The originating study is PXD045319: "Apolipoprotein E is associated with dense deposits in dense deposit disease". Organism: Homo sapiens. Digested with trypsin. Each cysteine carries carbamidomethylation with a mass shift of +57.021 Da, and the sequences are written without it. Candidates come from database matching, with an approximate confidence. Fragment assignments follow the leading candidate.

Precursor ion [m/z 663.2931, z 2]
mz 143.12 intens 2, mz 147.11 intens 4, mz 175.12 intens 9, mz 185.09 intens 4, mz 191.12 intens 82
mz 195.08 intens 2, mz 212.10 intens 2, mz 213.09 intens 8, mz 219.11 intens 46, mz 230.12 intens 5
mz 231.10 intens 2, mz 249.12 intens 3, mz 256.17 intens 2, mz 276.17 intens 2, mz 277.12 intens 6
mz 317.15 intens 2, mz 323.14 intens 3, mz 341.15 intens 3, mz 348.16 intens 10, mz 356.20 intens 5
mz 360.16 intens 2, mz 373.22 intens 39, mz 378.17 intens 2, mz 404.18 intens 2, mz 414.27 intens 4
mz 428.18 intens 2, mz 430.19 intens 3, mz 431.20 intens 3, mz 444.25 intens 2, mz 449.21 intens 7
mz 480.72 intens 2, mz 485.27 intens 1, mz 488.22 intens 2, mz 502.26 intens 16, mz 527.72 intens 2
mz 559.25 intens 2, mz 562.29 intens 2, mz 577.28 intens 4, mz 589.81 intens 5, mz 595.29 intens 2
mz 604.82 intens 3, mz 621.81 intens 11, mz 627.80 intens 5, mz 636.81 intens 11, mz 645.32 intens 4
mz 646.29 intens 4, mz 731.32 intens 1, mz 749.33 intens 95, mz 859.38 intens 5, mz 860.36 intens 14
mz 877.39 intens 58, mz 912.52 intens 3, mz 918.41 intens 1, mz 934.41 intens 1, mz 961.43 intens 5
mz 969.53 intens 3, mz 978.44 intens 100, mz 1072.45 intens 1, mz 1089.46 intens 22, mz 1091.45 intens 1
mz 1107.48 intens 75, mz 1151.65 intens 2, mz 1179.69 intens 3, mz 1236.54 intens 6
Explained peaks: {"175.12": "y1", "191.12": "a2", "212.10": "TQ-H2O internal", "213.09": "ET-H2O internal", "219.11": "b2", "230.12": "TQ internal", "231.10": "ET internal", "249.12": "FE-CO internal", "276.17": "y2", "277.12": "FE internal", "317.15": "TQS internal", "323.14": "y5-NH3 2+", "348.16": "b3", "356.20": "y3-NH3", "373.22": "y3", "378.17": "FET internal", "430.19": "y7-H2O 2+", "431.20": "b4-H2O", "449.21": "b4", "480.72": "y8-H2O 2+", "502.26": "y4", "559.25": "b5-H2O", "646.29": "b6-H2O", "731.32": "y6-H2O", "749.33": "y6", "859.38": "y7-H2O", "860.36": "y7-NH3", "877.39": "y7", "978.44": "y8", "1089.46": "y9-H2O", "1107.48": "y9", "1236.54": "y10-H2O"}
Peptide call: AFETQSCEPTR (confidence 0.99)
Mods: only the fixed ones; Precursor mass error: -0.1 ppm; Matched intensity: 86%; Backbone bonds with an ion: 8 of 10; From protein: Complement component C7 (C7, P10643); Neutral mass: 1324.572 Da